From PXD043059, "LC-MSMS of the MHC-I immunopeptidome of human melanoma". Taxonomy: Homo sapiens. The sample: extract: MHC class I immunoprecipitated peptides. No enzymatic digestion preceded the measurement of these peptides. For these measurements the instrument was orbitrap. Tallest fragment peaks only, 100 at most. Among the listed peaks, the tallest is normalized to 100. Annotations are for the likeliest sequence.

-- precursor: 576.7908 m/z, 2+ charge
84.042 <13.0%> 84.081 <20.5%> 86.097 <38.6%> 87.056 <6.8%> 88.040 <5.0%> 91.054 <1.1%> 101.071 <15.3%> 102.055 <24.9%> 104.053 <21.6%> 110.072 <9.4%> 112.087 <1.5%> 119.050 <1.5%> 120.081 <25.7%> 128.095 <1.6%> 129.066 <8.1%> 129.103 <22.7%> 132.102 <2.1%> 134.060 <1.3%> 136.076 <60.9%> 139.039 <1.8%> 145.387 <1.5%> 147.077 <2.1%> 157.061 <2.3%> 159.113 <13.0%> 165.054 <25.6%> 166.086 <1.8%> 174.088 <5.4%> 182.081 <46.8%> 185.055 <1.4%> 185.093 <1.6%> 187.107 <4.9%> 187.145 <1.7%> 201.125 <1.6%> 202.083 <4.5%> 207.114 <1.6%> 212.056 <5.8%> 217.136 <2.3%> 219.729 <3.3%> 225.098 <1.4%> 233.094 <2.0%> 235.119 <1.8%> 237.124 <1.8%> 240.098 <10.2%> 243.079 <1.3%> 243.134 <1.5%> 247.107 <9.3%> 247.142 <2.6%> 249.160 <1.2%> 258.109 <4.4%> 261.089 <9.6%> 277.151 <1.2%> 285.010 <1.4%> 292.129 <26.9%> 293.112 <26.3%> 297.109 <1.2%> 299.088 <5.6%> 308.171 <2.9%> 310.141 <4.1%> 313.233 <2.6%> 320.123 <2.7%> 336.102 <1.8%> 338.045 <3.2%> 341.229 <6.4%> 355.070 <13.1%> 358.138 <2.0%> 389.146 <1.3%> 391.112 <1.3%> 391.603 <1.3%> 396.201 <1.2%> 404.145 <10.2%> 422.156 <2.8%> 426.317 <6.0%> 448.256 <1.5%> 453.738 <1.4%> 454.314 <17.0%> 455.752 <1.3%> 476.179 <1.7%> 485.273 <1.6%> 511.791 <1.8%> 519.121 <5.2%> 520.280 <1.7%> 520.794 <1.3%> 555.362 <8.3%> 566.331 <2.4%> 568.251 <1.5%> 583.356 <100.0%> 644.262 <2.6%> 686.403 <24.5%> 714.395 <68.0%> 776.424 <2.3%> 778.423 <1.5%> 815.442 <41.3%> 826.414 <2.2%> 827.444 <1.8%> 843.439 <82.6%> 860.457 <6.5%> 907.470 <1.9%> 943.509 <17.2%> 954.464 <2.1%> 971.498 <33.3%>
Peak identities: {"y1 +Y": 182.081, "y2 +Q": 310.141, "b3 +RAI": 341.229, "b4 +L": 454.314, "b5 +E": 583.356, "b6 +M": 714.395, "b7 +E": 843.439, "b8 +Q": 971.498, "y2-H2O": 292.129, "y2-NH3": 293.112, "y3-NH3": 422.156, "b5-NH3": 566.331, "b7-NH3": 826.414, "b8-NH3": 954.464, "a3": 313.233, "a4": 426.317, "a5": 555.362, "a6": 686.403, "a7": 815.442, "a8": 943.509, "int(EM-CO)": 233.094, "int(EQ-H2O)": 240.098, "int(EM-H2O)": 243.079, "int(LE)": 243.134, "int(EQ)": 258.109, "int(EM)": 261.089, "int(MEQ)": 389.146, "imm. L/I": 86.097, "imm. Q": 101.071, "imm. E": 102.055, "imm. M": 104.053, "imm. R-NH3": 112.087, "imm. Y": 136.076}
Sequences that fit:
#1 RAILEMEQY (confidence 0.99)
Formula: C50H81N13O16S
Monoisotopic mass: 1151.5645 Da
Precursor mass error: +2.2 ppm
Intensity explained: 70%
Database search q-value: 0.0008
Protein: Non-structural maintenance of chromosomes element 1 homolog (NSMCE1, Q8WV22)
Location: 171-179